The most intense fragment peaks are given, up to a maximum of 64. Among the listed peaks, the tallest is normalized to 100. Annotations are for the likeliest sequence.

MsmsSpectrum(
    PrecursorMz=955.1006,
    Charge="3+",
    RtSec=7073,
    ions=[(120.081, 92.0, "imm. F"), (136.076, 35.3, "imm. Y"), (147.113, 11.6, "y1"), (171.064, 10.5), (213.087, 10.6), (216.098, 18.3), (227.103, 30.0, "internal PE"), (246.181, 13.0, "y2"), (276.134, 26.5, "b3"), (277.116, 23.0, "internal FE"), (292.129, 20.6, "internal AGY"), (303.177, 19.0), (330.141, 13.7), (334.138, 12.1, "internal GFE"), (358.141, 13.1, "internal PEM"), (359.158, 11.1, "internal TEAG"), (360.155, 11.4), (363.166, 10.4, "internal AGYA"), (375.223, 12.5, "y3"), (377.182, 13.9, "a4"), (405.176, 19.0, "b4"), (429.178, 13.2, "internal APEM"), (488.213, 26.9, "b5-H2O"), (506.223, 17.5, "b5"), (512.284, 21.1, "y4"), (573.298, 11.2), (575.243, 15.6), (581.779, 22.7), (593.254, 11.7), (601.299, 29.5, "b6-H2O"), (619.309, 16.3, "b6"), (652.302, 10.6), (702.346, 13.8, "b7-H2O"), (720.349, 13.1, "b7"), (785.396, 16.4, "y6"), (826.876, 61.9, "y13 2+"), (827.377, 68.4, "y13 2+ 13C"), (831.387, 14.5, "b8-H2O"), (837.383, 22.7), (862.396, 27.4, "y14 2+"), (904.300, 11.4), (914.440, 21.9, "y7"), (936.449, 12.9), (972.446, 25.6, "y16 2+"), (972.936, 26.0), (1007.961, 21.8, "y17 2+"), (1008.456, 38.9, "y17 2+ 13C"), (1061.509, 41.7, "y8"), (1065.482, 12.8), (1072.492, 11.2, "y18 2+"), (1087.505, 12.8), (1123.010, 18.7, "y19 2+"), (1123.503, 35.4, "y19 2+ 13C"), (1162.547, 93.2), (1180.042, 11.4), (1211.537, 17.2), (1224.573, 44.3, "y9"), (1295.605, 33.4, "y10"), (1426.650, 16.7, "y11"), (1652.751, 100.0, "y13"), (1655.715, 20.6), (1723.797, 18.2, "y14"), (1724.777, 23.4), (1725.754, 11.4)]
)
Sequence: AGFETLTEAGYAPEMAYFEC[Carbamidomethyl]LHEVK, probability 0.99
Modifications: carbamidomethylation on C20
Mass error: -2.8 ppm
Share of listed intensity explained: 72%
Backbone bonds with an ion: 19 of 24
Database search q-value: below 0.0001
Measured neutral mass: 2862.280 Da

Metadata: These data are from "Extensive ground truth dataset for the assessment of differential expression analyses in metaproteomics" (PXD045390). The digest was prepared with trypsin. Precursors were fragmented using HCD; instrument: Orbitrap Exploris 480.